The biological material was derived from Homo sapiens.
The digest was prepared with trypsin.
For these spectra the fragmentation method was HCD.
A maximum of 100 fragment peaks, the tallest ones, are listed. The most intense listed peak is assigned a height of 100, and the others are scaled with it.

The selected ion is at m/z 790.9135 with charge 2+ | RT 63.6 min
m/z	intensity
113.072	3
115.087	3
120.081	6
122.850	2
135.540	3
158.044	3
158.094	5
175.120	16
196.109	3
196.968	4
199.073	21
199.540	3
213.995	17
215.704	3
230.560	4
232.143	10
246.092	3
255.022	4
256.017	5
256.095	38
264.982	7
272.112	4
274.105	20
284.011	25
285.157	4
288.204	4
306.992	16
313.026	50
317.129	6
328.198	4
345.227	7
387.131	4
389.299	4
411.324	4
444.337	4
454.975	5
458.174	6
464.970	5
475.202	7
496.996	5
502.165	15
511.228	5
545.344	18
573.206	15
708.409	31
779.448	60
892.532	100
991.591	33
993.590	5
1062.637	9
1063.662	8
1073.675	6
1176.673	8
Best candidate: DTGMNAVIAYSIIGR
Posterior probability: 99%
Modifications: none; Formula: C68H113N19O22S; Calculated monoisotopic mass: 1579.8028 Da; Error: +6.1 ppm; Share of listed intensity explained: 65%; From protein: Protocadherin-20 (PCDH20, Q8N6Y1); Residues the ladder does not order: D1-G3, S11-I12
Identified fragments: 158.094 [y1-17], 175.120 [y1], 199.073 [b2-18], 232.143 [y2], 246.092 [internal MN], 256.095 [b3-18], 274.105 [b3], 285.157 [internal NAV], 317.129 [internal MNA], 328.198 [y3-17], 345.227 [y3], 387.131 [b4-18], 502.165 [b5-17], 545.344 [y5], 573.206 [b6-17], 708.409 [y6], 779.448 [y7], 892.532 [y8], 991.591 [y9], 1062.637 [y10], 1176.673 [y11]